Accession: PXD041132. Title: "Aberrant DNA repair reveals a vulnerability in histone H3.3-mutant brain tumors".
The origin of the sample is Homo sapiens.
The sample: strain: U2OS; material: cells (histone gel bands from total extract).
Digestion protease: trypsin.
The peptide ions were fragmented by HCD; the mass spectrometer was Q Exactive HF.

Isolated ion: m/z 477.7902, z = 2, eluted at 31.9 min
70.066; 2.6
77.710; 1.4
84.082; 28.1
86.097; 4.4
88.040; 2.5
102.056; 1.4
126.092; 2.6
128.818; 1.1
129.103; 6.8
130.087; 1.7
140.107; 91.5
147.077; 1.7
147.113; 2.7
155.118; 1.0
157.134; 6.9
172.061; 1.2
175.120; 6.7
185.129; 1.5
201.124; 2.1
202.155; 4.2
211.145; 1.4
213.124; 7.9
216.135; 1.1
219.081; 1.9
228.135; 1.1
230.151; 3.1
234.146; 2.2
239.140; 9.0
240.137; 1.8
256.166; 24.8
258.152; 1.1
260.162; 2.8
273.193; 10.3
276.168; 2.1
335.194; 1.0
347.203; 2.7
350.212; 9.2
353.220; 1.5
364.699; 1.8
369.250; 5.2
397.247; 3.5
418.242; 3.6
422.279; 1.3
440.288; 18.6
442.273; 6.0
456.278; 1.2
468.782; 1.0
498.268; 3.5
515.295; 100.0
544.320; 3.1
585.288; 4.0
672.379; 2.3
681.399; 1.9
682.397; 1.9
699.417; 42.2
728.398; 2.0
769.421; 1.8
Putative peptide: AK[Propionyl]K[Propionyl]PAATR - high
Chemical formula: C42H75N13O12
Bonds covered: 7 of 7
Protein match: Histone H1.1 (H1-1, Q02539)
Location: 156-163
Organism: Homo sapiens
Precursor neutral mass: 953.566 Da
Fragment annotation:
70.066  P immonium
175.120  y1
239.140  b2-NH3
256.166  b2
258.152  y5++
276.168  y2
347.203  y3
350.212  y6++
353.220  int(K[Propionyl]PA)
369.250  int(K[Propionyl]K[Propionyl])
418.242  y4
422.279  b3-H2O
440.288  b3
442.273  y7++
468.782  p-H2O++
498.268  y5-NH3
515.295  y5
682.397  y6-NH3
699.417  y6